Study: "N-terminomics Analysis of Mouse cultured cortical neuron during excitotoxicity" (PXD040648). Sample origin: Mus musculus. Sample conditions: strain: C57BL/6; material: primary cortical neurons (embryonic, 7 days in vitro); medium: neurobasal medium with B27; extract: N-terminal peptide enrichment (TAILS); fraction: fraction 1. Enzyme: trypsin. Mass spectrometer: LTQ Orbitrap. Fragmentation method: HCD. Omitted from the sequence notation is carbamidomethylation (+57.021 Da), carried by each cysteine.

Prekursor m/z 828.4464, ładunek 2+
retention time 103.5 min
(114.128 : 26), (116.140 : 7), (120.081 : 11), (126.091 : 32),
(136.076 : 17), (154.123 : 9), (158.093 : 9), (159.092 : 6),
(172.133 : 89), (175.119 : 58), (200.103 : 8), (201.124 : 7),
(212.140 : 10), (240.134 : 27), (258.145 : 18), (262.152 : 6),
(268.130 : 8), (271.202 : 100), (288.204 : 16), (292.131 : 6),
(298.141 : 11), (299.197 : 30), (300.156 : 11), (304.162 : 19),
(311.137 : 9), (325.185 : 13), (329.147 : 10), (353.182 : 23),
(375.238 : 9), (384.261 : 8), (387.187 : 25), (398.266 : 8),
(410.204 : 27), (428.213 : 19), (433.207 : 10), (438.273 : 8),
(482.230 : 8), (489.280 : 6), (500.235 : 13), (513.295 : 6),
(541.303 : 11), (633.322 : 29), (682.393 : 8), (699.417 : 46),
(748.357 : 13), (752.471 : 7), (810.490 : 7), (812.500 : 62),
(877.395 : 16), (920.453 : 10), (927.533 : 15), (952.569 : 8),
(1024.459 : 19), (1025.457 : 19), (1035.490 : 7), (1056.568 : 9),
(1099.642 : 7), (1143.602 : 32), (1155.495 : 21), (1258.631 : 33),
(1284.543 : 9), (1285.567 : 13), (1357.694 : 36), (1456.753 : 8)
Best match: KGIVDSEDLPLNISR
Confidence in the match: highly likely
Close rivals: none in contention
PTMs: none
Chemical formula: C71H122N20O25
Monoisotopic mass: 1654.8890 Da
Mass error: -6.5 ppm
Matched intensity: 30%
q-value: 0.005
From protein: Uncharacterized protein (Q922F6)
Organism: Mus musculus
Cleavage: one end was not made by the enzyme
Peak assignments: {"y1-NH3": 158.093, "y1": 175.119, "y2": 262.152, "internal PLN": 325.185, "y3": 375.238, "internal LPLN": 438.273, "y4": 489.280, "y6-NH3": 682.393, "y6": 699.417, "y7": 812.500, "y8": 927.533, "y9": 1056.568, "y10": 1143.602, "y11": 1258.631, "y12": 1357.694}